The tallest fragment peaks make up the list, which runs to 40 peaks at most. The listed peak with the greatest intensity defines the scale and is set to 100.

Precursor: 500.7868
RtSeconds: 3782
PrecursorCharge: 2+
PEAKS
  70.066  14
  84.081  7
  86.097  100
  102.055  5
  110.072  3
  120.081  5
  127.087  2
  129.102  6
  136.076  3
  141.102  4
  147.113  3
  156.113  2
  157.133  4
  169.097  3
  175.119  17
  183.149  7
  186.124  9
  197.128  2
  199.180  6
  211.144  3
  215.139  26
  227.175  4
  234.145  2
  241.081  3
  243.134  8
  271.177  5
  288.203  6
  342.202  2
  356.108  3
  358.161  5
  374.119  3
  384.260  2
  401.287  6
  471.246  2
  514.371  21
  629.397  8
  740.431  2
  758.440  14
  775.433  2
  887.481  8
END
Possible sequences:
* IEEDLLLR, probability 0.99
PTMs: none | Molecular formula: C44H77N11O15 | Calculated monoisotopic mass: 999.5601 Da | Bond coverage: 7 of 7 | Species: Saccharomyces cerevisiae | Stretches of unproven order: none
Peak assignments: imm L/I = 86.10, imm E = 102.06, y_1 = 175.12, internal LL-CO = 199.18, a_2 = 215.14, internal LL = 227.18, b_2 = 243.13, y_2-NH3 = 271.18, y_2 = 288.20, internal DLL = 342.20, internal EED-H2O = 356.11, internal EDL = 358.16, internal EED = 374.12, y_3-NH3 = 384.26, y_3 = 401.29, internal EDLL = 471.25, y_4 = 514.37, y_5 = 629.40, y_6-H2O = 740.43, y_6 = 758.44, y_7 = 887.48

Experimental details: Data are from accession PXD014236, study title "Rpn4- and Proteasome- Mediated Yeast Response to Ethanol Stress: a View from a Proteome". In terms of species, the sample is from Saccharomyces cerevisiae. The protease here was trypsin. Instrument used: Q Exactive HF.